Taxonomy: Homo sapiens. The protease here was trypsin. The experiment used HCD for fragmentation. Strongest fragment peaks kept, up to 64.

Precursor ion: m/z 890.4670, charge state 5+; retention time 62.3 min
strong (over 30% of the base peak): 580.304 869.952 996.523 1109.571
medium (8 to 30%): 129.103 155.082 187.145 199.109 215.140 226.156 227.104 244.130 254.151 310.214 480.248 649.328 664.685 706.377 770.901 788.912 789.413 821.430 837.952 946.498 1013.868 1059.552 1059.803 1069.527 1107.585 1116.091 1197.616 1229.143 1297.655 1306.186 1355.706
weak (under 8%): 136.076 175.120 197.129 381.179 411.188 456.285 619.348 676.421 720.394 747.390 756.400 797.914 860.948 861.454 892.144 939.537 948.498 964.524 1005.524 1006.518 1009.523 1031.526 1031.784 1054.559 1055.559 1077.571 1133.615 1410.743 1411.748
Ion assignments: [(136.076, "immonium Y"), (155.082, "internal PG"), (175.120, "y1"), (187.145, "a2"), (197.129, "b2-H2O"), (199.109, "internal PT"), (215.140, "b2"), (227.104, "internal PE"), (244.130, "internal DK"), (254.151, "internal PGV"), (310.214, "b3-H2O"), (381.179, "internal PEPG"), (456.285, "internal LDKV"), (480.248, "internal PEPGV"), (580.304, "y14^3+"), (649.328, "b11^2+"), (664.685, "y17^3+"), (676.421, "y5"), (706.377, "y11^2+"), (747.390, "b13-H2O^2+"), (756.400, "b13^2+"), (770.901, "y12^2+"), (797.914, "b14-H2O^2+"), (821.430, "y13^2+"), (837.952, "y14-CH4SO^2+"), (860.948, "y14-H2O^2+"), (861.454, "y14-NH3^2+"), (869.952, "y14^2+"), (939.537, "b8"), (964.524, "y17-CH4SO^2+"), (996.523, "y17^2+"), (1005.524, "y8-CH4SO"), (1054.559, "b9"), (1055.559, "b9 13C"), (1069.527, "y8"), (1077.571, "y19-CH4SO^2+"), (1107.585, "b19-NH3^2+"), (1109.571, "y19^2+"), (1116.091, "b19^2+"), (1133.615, "y9-CH4SO"), (1197.616, "y9"), (1229.143, "b21^2+"), (1297.655, "b11"), (1306.186, "b23^2+"), (1355.706, "b24^2+"), (1410.743, "b12"), (1411.748, "y11")]
Possible sequences:
- LTLVFEHVDQDLTTYLDKVPEPGVPTETIKDMM(+15.99)FQLLR (tentative)
- LTLVFEHVDQDLTTYLDKVPEPGVPTETIKDM(+15.99)MFQLLR (tentative)
Source protein: Cyclin-dependent kinase 6 (CDK6, Q00534)
Location: 94-131
Organism: Homo sapiens
Precursor neutral mass: 4447.299 Da